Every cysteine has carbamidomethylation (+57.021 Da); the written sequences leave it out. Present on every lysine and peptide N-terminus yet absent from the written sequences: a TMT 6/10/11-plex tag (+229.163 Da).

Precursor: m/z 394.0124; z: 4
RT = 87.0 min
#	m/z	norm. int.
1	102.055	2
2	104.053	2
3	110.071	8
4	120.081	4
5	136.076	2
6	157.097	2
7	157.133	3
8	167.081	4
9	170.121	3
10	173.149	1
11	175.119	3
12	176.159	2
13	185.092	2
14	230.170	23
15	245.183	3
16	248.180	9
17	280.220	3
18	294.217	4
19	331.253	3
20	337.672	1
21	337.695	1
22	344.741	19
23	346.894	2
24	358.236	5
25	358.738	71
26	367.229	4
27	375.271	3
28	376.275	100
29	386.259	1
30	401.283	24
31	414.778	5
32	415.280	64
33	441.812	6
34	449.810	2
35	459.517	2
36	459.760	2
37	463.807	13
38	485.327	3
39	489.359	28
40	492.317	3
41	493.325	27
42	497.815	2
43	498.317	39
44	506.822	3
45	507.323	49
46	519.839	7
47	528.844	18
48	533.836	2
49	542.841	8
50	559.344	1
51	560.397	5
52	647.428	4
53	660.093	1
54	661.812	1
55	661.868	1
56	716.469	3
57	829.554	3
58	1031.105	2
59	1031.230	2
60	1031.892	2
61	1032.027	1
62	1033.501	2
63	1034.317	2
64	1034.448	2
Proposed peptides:
- KELPSALK: confident, 99%
Formula: C64[13C]12H132N13[15N]3O18
Monoisotopic mass: 1572.0219 Da
Precursor mass error: -0.9 ppm
Share of listed intensity explained: 68%
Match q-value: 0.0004
Taxon: Mus musculus
Measured neutral mass: 1572.020 Da
Order not shown by the fragments: none
Fragment matches:
Imm-E 102.06
internal PS-28 157.10
internal PS-18 167.08
internal PS 185.09
whole tag 230.17
y2(2+) 245.18
b1(2+) 294.22
b2(2+) 358.74
y1 376.28
b3(2+) 415.28
b4(2+) 463.81
y2 489.36
b5-18(2+) 498.32
b5(2+) 507.32
b6-18(2+) 533.84
b6(2+) 542.84
y3 560.40
y4 647.43
b2 716.47
b3 829.55

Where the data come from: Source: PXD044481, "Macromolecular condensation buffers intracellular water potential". The sample was obtained from Mus musculus. Primary mouse lung fibroblasts were adapted for two weeks to different temperatures and medium osmolarities to study proteome and phosphoproteome adaptation to changes in water potential. Ten samples (five conditions in duplicate) were TMT-labelled, pooled and fractionated. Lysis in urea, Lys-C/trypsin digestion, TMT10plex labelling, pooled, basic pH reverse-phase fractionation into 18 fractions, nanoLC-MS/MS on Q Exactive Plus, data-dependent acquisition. Sample details: material: primary lung fibroblasts; tmt channels: control, hypoosmotic, hyperosmotic, low temperature, high temperature (duplicates) mixed in one run. The digestion used trypsin. The fragmentation method was HCD.